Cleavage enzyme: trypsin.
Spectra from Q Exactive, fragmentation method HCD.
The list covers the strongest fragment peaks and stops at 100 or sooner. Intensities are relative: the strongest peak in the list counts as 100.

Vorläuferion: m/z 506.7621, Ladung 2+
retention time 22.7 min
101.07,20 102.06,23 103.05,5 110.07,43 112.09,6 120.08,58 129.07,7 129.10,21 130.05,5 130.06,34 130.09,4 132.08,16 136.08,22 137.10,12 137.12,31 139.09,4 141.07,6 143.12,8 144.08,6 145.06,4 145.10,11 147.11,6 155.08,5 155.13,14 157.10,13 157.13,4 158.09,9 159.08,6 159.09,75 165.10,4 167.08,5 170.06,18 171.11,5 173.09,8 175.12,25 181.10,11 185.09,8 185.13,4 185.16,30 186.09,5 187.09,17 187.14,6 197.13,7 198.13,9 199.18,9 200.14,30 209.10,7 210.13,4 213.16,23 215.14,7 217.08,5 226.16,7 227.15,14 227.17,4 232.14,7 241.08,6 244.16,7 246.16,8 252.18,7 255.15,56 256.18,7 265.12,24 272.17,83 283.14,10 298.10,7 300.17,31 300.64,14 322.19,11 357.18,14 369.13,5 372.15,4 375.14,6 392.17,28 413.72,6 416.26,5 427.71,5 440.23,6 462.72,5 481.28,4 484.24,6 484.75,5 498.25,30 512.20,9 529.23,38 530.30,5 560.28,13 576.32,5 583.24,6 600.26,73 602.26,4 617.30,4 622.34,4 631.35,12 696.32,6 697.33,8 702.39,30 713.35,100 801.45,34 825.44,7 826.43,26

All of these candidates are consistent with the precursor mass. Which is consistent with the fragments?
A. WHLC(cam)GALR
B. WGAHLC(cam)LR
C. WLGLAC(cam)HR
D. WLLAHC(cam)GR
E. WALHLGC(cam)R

The answer is D, WLLAHC(cam)GR.

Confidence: secure, 99%
Peak assignments:
110.07,Imm-H
112.09,Imm-R-NH3
157.13,internal LA-CO
158.09,y1-NH3
159.09,Imm-W
175.12,y1
185.13,internal LA
199.18,internal LL-CO
209.10,internal AH
227.17,internal LL
232.14,y2
265.12,y4++
272.17,a2
298.10,internal HC(cam)
300.17,b2
300.64,y5++
322.19,internal LAH
357.18,y6++
369.13,internal AHC(cam)
375.14,y3-NH3
392.17,y3
413.72,y7++
498.25,parent-NH3++
512.20,y4-NH3
529.23,y4
583.24,y5-NH3
600.26,y5
696.32,y6-NH3
713.35,y6
826.43,y7